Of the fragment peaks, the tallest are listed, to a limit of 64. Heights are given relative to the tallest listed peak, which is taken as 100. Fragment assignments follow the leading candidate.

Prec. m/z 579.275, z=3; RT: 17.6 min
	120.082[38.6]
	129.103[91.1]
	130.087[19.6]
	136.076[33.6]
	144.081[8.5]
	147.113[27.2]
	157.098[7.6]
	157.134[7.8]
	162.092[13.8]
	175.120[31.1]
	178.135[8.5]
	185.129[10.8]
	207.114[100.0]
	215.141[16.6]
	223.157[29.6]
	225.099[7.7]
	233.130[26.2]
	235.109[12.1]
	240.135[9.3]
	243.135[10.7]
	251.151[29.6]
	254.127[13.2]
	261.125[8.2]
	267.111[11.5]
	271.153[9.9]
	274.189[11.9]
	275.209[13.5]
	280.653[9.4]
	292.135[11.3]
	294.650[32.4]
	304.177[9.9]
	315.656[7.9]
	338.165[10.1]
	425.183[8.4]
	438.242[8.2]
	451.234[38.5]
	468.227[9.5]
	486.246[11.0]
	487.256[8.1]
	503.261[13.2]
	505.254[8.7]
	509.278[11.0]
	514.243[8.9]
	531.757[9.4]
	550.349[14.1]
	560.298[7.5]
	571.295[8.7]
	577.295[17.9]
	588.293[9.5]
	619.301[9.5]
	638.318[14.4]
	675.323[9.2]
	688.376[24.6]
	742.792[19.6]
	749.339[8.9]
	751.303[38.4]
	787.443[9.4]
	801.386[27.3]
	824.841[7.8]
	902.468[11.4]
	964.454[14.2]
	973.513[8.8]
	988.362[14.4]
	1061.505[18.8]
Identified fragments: 129.103: y1-H2O+; 451.234: b4+; 136.076: imm Y; 294.650: b5++; 223.157: a2+; 251.151: b2+; 801.386: y6+; 147.113: y1+; 130.087: y1-NH3+; 1061.505: y8+; 638.318: y5+; 964.454: y7+; 275.209: y2+; 509.278: y4+; 338.165: b6++; 304.177: b3-H2O+; 468.227: b8++; 588.293: b5+; 675.323: b6+; 425.183: AEHS internal; 438.242: y3+; 560.298: a5+
Top hit: HLAEHSPYYEAM[Dioxidation]KK (confidence 90%)
Modifications: dioxidation on M12
Molecular formula: C77H114N20O24S
Theoretical neutral mass: 1734.8036 Da
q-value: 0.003
Source protein: Heat shock protein 75 kDa, mitochondrial (TRAP1, Q12931)
Protein positions: 506-519
Organism: Homo sapiens
Observed mass: 1734.803 Da

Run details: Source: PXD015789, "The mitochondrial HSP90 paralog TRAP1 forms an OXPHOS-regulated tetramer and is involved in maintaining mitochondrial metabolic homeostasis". The sample was taken from Homo sapiens. The sample: strain: HEK293T; material: mitochondrial lysate pull-down; treatment: bait: TRAP1 wild type. The protease here was trypsin. Recorded with HCD fragmentation (instrument: Q Exactive).